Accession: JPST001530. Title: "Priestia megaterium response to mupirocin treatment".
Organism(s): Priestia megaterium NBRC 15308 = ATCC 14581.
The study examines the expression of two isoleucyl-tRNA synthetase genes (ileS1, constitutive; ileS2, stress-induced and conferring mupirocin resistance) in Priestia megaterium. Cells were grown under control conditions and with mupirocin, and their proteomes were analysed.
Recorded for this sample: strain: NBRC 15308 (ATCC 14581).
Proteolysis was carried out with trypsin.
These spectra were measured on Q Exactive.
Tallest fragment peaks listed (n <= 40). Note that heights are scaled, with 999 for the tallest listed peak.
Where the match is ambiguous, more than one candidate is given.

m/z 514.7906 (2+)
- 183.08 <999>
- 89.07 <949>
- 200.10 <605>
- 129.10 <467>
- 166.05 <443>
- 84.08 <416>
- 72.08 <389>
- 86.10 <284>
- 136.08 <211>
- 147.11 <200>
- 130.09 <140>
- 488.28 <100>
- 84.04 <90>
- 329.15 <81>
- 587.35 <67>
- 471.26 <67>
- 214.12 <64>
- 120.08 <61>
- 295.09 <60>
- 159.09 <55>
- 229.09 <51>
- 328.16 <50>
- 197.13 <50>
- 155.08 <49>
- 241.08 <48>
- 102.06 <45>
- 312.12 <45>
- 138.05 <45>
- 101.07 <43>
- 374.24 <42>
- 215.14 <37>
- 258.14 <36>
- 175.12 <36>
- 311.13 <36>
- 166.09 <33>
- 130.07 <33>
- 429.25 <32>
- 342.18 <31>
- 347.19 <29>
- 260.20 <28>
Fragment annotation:
* 147.11 = y1
* 260.20 = y2
* 374.24 = y3
* 488.28 = y4
* 587.35 = y5
* 200.10 = b2
* 329.15 = b3
* 129.10 = y1-18
* 130.09 = y1-17
* 471.26 = y4-17
* 183.08 = b2-17
* 311.13 = b3-18
* 312.12 = b3-17
* 214.12 = int. VN
* 229.09 = int. NN
* 328.16 = int. VNN
* 342.18 = int. NNL
* 72.08 = imm(V)
* 84.04 = imm(E-18)
* 84.08 = imm(K-17)
* 86.10 = imm(L/I)
* 101.07 = imm(Q)
* 102.06 = imm(E)
ID: AQELVNNLK
Estimated confidence: 0.99
Alternatives: none in contention
Mods: none
Formula: C44H77N13O15
Protein: Ferredoxin--NADP reductase (yumC, A0A0B6A7A6)
Order taken from the database: A1-Q2